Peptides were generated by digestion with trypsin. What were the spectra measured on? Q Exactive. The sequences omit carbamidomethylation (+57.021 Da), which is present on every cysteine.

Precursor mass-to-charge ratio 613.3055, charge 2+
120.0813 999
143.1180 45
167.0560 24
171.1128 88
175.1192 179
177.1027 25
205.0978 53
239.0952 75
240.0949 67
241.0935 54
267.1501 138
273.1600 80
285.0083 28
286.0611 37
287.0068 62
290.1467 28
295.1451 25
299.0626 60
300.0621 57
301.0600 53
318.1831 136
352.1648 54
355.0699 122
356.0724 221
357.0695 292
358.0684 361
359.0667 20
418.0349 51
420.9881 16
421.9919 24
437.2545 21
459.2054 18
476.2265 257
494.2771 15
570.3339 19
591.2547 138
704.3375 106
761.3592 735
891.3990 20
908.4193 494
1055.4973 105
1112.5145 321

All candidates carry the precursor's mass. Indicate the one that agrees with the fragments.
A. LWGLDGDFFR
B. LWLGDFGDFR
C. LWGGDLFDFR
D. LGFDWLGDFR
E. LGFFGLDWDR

Answer E: LGFFGLDWDR.

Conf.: 99%
Assignments: {"immonium F": 120.0813, "a2": 143.1180, "b2": 171.1128, "y1": 175.1192, "internal GF-CO": 177.1027, "internal GF": 205.0978, "internal FF-CO": 267.1501, "y2": 290.1467, "internal FF": 295.1451, "b3": 318.1831, "internal GFF": 352.1648, "y3": 476.2265, "y4": 591.2547, "y5": 704.3375, "y6": 761.3592, "y7-NH3": 891.3990, "y7": 908.4193, "y8": 1055.4973, "y9": 1112.5145}